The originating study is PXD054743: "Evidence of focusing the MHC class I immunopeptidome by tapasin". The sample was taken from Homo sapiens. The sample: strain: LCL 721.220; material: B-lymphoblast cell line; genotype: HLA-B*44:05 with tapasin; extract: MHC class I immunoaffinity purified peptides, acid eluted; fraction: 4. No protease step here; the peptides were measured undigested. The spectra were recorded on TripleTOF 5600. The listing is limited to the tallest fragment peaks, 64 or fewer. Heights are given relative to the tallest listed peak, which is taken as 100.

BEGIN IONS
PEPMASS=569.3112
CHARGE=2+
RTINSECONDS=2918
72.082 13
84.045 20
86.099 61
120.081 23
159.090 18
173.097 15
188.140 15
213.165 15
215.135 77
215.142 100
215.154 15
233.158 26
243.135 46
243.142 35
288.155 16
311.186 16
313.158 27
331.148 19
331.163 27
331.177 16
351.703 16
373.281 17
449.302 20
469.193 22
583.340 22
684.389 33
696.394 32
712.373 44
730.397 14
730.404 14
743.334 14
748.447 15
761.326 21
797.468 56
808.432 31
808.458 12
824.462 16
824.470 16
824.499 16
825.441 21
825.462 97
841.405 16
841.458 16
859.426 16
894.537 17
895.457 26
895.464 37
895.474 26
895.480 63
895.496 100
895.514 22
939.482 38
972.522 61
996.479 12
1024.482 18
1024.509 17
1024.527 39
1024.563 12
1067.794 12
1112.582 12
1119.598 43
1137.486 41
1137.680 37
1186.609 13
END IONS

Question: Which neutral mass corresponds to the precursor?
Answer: The calculation (m/z − 1.00728) × 2 returns 1136.608 Da.

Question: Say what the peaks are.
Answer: 313.158 y2; 696.394 y5; 895.480 y7; 1024.527 y8; 243.135 b2; 712.373 b6; 825.462 b7; 972.522 b8; 808.432 b7-NH3; 215.142 a2; 797.468 a7; 84.045 immonium E-H2O; 86.099 immonium L/I; 120.081 immonium F

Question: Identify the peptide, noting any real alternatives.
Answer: LEAQNRIFF (prob. 99%)